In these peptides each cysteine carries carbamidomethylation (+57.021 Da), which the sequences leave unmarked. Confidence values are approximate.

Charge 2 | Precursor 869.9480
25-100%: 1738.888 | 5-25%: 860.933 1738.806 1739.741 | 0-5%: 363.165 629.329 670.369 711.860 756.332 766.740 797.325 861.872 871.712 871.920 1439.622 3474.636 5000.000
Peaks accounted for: y5+ at 629.329 | b6+ at 670.369 | prec-H2O++ at 860.933 | prec+ at 1738.888
Suggested sequence: RQAVTNPQNTFYATK - about even
Measured neutral mass: 1737.881 Da

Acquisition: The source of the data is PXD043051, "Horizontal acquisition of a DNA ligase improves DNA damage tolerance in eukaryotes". The sample comes from Adineta vaga. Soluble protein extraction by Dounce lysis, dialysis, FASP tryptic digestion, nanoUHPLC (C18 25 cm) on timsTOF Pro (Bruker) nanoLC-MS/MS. Recorded for this sample: material: whole animal soluble protein extract. The proteins were cleaved with trypsin. MS used: timsTOF Pro.